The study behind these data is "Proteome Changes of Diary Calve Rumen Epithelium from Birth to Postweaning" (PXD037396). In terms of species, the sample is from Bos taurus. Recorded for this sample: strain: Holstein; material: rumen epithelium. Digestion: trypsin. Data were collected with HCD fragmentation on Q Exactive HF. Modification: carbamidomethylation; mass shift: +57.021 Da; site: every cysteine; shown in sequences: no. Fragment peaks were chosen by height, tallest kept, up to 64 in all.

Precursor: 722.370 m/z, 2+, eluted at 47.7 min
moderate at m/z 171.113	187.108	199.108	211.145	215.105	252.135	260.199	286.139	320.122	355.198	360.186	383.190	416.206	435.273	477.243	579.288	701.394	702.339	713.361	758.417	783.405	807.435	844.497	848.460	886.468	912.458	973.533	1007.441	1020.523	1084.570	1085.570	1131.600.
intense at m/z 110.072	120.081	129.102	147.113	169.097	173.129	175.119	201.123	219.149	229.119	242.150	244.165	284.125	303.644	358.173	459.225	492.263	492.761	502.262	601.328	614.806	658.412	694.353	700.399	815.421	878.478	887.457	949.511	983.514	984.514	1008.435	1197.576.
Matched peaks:
y1: 147.113
y2: 260.199
y6: 783.405
y7: 912.458
y10: 1197.576
y1-H2O: 129.102
a2: 219.149
parent-H2O²⁺: 713.361
Imm-F: 120.081
Suggested sequence: VFGDIEYCSIIK
Probability correct: 0.90
Mods: only the fixed ones; Calculated mass: 1442.7116 Da; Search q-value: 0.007; Protein match: RNA-binding protein 45 (RBM45, A0AAF6DMI1); Residues: 241-252; Precursor neutral mass: 1442.725 Da; Residues the ladder does not order: V1-F2, G3-I5, Y7-I10